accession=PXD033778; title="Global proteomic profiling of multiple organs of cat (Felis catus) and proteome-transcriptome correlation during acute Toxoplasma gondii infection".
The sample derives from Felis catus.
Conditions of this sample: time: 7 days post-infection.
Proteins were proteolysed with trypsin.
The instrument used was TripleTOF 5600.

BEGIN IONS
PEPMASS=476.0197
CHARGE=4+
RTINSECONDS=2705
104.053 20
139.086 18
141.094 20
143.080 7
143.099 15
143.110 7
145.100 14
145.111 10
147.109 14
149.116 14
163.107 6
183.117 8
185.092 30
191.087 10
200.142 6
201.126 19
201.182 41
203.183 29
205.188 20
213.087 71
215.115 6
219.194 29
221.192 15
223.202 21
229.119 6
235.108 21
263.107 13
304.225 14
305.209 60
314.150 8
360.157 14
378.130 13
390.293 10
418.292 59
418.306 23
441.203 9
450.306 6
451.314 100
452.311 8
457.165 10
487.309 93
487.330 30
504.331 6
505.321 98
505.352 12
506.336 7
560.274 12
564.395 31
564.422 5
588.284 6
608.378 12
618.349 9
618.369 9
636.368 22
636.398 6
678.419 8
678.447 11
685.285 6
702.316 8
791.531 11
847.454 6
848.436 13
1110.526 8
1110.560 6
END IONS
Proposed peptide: [+304.2054]-ISMPDFDLNLK[+304.2054] (45%); alternatively [+304.2054]-LSMPDFDLNLK[+304.2054] (45%)
Identified fragments under the best match: 104.05: imm. M, 305.21: cleaved tag, 390.29: a1, 418.29: b1, 451.31: y1, 487.31: b2-H2O, 505.32: b2, 564.40: y2, 608.38: a3, 618.35: b3-H2O, 636.37: b3, 678.45: y3, 791.53: y4, 848.44: b5, 1110.56: b7